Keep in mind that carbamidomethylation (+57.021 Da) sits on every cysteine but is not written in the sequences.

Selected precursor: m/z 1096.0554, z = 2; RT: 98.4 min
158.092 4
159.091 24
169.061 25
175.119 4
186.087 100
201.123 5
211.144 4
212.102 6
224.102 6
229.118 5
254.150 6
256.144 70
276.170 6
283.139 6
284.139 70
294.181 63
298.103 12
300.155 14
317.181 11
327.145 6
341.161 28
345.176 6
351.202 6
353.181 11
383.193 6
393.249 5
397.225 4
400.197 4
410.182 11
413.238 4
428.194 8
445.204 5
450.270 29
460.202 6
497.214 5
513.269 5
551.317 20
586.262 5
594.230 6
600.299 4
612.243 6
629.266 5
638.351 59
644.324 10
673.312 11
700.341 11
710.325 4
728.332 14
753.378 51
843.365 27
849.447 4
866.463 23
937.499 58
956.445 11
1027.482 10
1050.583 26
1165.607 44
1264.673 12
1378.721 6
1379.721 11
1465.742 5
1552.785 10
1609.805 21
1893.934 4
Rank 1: ANLPWGSSNVDIAIDSTGVFK
Estimated confidence: almost certain, 99%
Other candidates: -
Chemical formula: C98H151N25O32; Theoretical neutral mass: 2190.0957 Da; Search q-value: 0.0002; Protein match: Glyceraldehyde-3-phosphate dehydrogenase 3 (TDH3, P00359); Taxon: Saccharomyces cerevisiae; Order not shown by the fragments: A1-N2, L3-W5, F20-K21
Explained peaks: 294.181 is y2 | 393.249 is y3 | 450.270 is y4 | 551.317 is y5 | 638.351 is y6 | 753.378 is y7 | 866.463 is y8 | 937.499 is y9 | 1050.583 is y10 | 1165.607 is y11 | 1264.673 is y12 | 1378.721 is y13 | 1465.742 is y14 | 1552.785 is y15 | 1609.805 is y16 | 186.087 is b2 | 276.170 is y2-H2O | 169.061 is b2-NH3 | 158.092 is a2 | 201.123 is internal-DI-CO | 211.144 is internal-LP | 229.118 is internal-DI | 256.144 is internal-PW-CO | 284.139 is internal-PW | 300.155 is internal-DIA | 341.161 is internal-PWG | 345.176 is internal-STGV | 397.225 is internal-LPW | 413.238 is internal-DIAI | 428.194 is internal-PWGS | 629.266 is internal-PWGSSN | 159.091 is Imm-W

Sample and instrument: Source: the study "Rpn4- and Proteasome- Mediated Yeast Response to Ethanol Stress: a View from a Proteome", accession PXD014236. Species of origin: Saccharomyces cerevisiae. Experimental condition: medium: YPD. The protease here was trypsin. Instrument | Q Exactive HF.